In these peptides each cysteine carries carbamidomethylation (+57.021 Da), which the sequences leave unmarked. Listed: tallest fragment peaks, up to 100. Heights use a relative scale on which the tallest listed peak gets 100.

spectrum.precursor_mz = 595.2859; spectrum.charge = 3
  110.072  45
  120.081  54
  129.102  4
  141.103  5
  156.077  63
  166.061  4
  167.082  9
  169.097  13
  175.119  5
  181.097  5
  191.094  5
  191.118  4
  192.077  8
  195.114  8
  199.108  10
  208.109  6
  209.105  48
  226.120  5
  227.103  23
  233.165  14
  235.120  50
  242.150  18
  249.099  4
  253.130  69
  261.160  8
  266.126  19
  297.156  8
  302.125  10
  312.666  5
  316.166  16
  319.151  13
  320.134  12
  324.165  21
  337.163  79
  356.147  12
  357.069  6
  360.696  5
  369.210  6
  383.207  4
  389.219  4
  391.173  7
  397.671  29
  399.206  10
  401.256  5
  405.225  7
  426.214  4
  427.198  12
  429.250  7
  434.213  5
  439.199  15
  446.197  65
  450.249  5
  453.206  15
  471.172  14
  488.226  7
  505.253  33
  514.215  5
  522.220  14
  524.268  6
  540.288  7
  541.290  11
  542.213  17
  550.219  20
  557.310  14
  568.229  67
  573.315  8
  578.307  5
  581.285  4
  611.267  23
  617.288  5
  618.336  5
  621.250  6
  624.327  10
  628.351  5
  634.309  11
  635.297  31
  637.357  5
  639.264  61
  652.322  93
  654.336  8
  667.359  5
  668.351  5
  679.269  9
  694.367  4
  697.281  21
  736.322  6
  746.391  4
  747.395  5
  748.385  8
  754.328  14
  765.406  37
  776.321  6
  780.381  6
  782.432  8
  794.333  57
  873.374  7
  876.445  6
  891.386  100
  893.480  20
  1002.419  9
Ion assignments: y1 +H (156.077), y2 +P (253.130), y3 +A (324.165), y4 +D (439.199), y6 +EE (697.281), y7 +P (794.333), y7++ (397.671), y8 +P (891.386), y8++ (446.197), b2 +AH (209.105), b3 +Q (337.163), b4 +P (434.213), b5 +A (505.253), b6 +F (652.322), b7 +L (765.406), b7++ (383.207), y2-H2O (235.120), y6-H2O (679.269), y7-H2O (776.321), y8-H2O (873.374), y9-NH3 (1002.419), b2-H2O (191.094), b3-H2O (319.151), b3-NH3 (320.134), b5-NH3 (488.226), b6-H2O (634.309), b6-NH3 (635.297), b7-H2O (747.395), b7-NH3 (748.385), b8-NH3 (876.445), a6 (624.327), PA-CO internal (141.103), PA internal (169.097), PP internal (195.114), PE-CO internal (199.108), QP internal (226.120), PE internal (227.103), FL-CO internal (233.165), LQ internal (242.150), FL internal (261.160), HQ internal (266.126), QPA internal (297.156), PAF internal (316.166), PEE internal (356.147), FLQ internal (389.219), PAFL internal (429.250), PEED internal (471.172), PEEDA internal (542.213), PAFLQ internal (557.310), PPEED internal (568.229), PPEEDA internal (639.264), H immonium (110.072), F immonium (120.081)
Best match: AHQPAFLQPPEEDAPH
Reliability: 0.99
Other candidates: n/a
Modifications: none | Formula: C80H114N22O25 | Calculated mass: 1782.8325 Da | Bond coverage: 13 of 15 | Source protein: Interleukin-1 receptor-associated kinase-like 2 (IRAK2, O43187) | Organism: Homo sapiens | Measured neutral mass: 1782.836 Da

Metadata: The sample comes from Homo sapiens. MS2 fragmentation method: HCD.